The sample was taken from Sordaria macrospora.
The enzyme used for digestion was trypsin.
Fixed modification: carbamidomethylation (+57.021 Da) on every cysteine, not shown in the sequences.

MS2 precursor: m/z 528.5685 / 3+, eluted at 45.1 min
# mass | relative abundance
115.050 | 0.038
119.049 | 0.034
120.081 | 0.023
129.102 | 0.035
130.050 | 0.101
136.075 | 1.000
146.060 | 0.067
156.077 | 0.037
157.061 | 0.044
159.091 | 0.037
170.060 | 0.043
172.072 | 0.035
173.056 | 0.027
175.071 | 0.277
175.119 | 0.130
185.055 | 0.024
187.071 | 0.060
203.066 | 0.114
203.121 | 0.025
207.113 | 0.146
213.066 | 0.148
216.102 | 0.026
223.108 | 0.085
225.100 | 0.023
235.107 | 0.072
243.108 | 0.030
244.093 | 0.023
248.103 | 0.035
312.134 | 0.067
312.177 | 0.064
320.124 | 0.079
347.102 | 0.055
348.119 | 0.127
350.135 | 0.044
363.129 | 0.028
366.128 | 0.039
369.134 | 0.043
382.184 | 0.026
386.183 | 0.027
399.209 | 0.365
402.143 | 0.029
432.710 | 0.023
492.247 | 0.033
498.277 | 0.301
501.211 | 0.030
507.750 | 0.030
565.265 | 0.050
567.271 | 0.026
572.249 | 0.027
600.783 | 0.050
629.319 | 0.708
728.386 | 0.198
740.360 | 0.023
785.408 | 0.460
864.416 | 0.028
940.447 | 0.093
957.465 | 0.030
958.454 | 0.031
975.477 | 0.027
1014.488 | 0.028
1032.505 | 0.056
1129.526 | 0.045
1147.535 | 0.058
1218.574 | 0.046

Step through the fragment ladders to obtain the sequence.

The 3+ precursor at m/z 528.5685 corresponds to a neutral mass of 1582.684 Da.

From the C-terminus, the y series, with water plus one proton (19.018) as its origin:
y1 175.119: +156.101 = R
y2 312.177: +137.058 = H
y3 399.209: +87.032 = S
y4 498.277: +99.068 = V
y5 629.319: +131.042 = M
y6 728.386: +99.067 = V
y7 785.408: +57.022 = G
y8 975.477: +190.069 = W(+3.99)
y9 1032.505: +57.028 = G
y10 1147.535: +115.030 = D
y11 1218.574: +71.039 = A
From the end of the y ladder to the whole peptide (MH+): 365.12 = an unresolved gap

b series, read from the N-terminus, starting from a proton (1.007):
b2 203.066: +202.059 = possibly A + M, or D + S
b3 366.128: +163.062 = Y

Combined: [202.059 Da]YADGW(kyn)GVMVSHR. These steps give only the mass of each gap.

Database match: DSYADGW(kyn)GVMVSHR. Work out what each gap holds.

- DS: calculated 202.059, observed 202.059
The whole peptide comes to 1582.683 Da, against 1582.684 measured.

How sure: 0.90
Identified fragments: imm. Y at 136.08; y5 at 629.32; y7 at 785.41; y3 at 399.21; y4 at 498.28; a2 at 175.07; y6 at 728.39; YA-CO internal at 207.11; y1 at 175.12; b3-H2O at 348.12; b2 at 203.07; YA internal at 235.11; y2 at 312.18; AD internal at 187.07; y10 at 1147.54; y9 at 1032.51; y10-H2O^2+ at 565.27; y11-H2O^2+ at 600.78; y11 at 1218.57; y10-H2O at 1129.53; YAD internal at 350.14; b3 at 366.13; imm. W at 159.09; GW(kyn) internal at 248.10; y8-NH3 at 958.45; y8-H2O at 957.47; y9-H2O^2+ at 507.75; DGW(kyn) internal at 363.13; y9-H2O at 1014.49; y8 at 975.48; DG internal at 173.06; y3-NH3 at 382.18; b2-H2O at 185.06; SH internal at 225.10; ADG internal at 244.09